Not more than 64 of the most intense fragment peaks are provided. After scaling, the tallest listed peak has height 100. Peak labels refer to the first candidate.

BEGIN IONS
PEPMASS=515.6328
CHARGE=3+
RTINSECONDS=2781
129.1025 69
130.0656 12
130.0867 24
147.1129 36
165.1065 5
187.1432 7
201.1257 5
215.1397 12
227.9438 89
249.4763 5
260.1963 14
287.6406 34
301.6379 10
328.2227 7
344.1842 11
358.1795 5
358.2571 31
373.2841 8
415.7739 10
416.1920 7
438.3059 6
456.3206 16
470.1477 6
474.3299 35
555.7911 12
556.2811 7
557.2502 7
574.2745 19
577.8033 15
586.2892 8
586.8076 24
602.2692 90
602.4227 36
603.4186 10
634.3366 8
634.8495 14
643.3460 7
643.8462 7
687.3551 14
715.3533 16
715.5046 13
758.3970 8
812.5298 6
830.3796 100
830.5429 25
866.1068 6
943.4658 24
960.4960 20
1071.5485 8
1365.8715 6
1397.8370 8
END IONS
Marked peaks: 129.1025: y1-H2O, 130.0867: y1-NH3, 147.1129: y1, 187.1432: y3^2, 215.1397: int. TL, 260.1963: y2, 301.6379: b5^2, 328.2227: int. TLL, 358.1795: b6^2, 358.2571: y6^2, 373.2841: y3, 415.7739: y7^2, 416.1920: b4, 456.3206: y4-H2O, 474.3299: y4, 574.2745: a5, 577.8033: b10-H2O^2, 586.8076: b10^2, 602.2692: b5, 602.4227: y5, 634.3366: b11-H2O^2, 643.3460: b11^2, 643.8462: b11^2 13C, 687.3551: a6, 715.3533: b6, 715.5046: y6, 812.5298: y7-H2O, 830.3796: b7, 830.5429: y7, 943.4658: b8, 1071.5485: b9
Proposed peptide: SRDGWLDLKTLLK 99%
PTMs: none | Elemental formula: C70H117N19O20 | Backbone bonds with an ion: 9 of 12 | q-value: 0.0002 | Protein's organism: Heterocephalus glaber | Precursor neutral mass: 1543.877 Da

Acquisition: The study covers Mus musculus and Heterocephalus glaber. The sample: extract: in-gel tryptic digest. The proteins had been digested by trypsin. Note that the data were acquired on Orbitrap Exploris 480 with HCD fragmentation.